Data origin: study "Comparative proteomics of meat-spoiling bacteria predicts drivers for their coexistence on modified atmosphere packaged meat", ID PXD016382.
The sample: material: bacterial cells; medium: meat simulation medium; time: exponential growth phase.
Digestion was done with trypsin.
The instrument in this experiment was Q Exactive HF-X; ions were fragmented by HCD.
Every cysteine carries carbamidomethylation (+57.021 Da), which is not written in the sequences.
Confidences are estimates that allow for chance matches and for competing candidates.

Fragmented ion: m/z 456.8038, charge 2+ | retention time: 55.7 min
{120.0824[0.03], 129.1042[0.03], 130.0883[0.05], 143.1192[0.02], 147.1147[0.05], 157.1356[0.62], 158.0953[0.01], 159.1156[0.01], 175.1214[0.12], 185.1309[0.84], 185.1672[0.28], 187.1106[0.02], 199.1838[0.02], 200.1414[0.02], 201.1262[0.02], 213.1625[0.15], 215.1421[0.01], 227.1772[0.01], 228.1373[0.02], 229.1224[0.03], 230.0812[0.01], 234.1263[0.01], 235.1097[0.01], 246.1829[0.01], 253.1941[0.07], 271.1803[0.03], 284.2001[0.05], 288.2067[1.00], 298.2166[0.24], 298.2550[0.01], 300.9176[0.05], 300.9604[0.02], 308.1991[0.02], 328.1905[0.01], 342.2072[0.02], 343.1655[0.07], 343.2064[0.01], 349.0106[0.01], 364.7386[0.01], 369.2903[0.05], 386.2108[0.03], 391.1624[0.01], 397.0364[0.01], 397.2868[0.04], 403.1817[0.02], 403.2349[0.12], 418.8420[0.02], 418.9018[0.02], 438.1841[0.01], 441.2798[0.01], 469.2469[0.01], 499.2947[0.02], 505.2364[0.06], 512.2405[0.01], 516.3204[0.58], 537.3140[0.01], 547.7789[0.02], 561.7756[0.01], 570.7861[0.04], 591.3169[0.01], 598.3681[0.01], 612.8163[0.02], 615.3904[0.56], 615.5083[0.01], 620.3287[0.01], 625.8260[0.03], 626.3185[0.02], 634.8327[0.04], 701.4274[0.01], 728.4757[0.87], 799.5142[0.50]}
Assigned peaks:
  175.1214 y(1) +R
  288.2067 y(2) +L
  403.2349 y(3) +D
  516.3204 y(4) +I
  615.3904 y(5) +V
  308.1991 y(5)²⁺
  728.4757 y(6) +L
  364.7386 y(6)²⁺
  799.5142 y(7) +A
  185.1309 b(2) +IA
  298.2166 b(3) +L
  397.2868 b(4) +V
  158.0953 y(1)-NH3
  271.1803 y(2)-NH3
  386.2108 y(3)-NH3
  499.2947 y(4)-NH3
  598.3681 y(5)-NH3
  157.1356 a(2)
  369.2903 a(4)
  185.1672 int. LV-CO
  201.1262 int. ID-CO
  213.1625 int. LV
  229.1224 int. ID
  284.2001 int. ALV
  328.1905 int. VID
  342.2072 int. IDL
  441.2798 int. LVID
Putative peptide: IALVIDLR
ID confidence: 0.99
Other candidates: n/a
Calculated mass: 911.5804 Da; Mass error: +13.8 ppm; Bond coverage: 7 of 7; Measured neutral mass: 911.593 Da